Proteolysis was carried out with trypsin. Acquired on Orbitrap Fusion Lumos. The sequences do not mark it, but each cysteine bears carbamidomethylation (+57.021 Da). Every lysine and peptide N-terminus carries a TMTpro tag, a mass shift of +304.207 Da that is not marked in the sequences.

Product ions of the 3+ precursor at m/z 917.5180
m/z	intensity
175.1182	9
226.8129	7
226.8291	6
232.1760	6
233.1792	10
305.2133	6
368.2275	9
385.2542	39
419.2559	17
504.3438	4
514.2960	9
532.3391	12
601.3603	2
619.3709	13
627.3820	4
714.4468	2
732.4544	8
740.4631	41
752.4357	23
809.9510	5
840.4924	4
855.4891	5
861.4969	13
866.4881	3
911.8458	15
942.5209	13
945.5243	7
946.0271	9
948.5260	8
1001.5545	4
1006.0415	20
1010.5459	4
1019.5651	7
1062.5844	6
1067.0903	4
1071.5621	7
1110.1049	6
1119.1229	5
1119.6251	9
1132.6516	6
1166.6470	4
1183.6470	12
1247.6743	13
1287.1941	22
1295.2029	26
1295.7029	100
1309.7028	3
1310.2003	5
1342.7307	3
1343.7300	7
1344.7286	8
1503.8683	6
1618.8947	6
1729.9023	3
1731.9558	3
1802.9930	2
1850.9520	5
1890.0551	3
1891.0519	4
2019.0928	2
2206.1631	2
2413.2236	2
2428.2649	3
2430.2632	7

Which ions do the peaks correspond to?
- 175.1182: y1
- 305.2133: intact tag
- 368.2275: y3-NH3
- 385.2542: y3
- 419.2559: b1
- 504.3438: a2
- 514.2960: y4
- 532.3391: b2
- 601.3603: b3-H2O
- 619.3709: b3
- 627.3820: y5
- 714.4468: b4-H2O
- 732.4544: b4
- 740.4631: y6
- 752.4357: y10++
- 809.9510: y11++
- 840.4924: b10++
- 855.4891: y7
- 861.4969: b5
- 866.4881: y12++
- 911.8458: prec-NH3+++
- 942.5209: y8
- 945.5243: y14++
- 946.0271: y14++ isotope
- 948.5260: b6
- 1001.5545: b7-H2O
- 1006.0415: b13++
- 1019.5651: b7
- 1062.5844: b14++
- 1071.5621: y9
- 1110.1049: y17++
- 1119.1229: b15++
- 1119.6251: b15++ isotope
- 1132.6516: b8
- 1166.6470: y18++
- 1183.6470: b16++
- 1247.6743: b9
- 1503.8683: y10
- 1618.8947: y11
- 1890.0551: y14
- 1891.0519: y14 isotope
- 2019.0928: y15

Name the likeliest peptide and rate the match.
- NLSLESAIDKESDLLEPLR: 0.99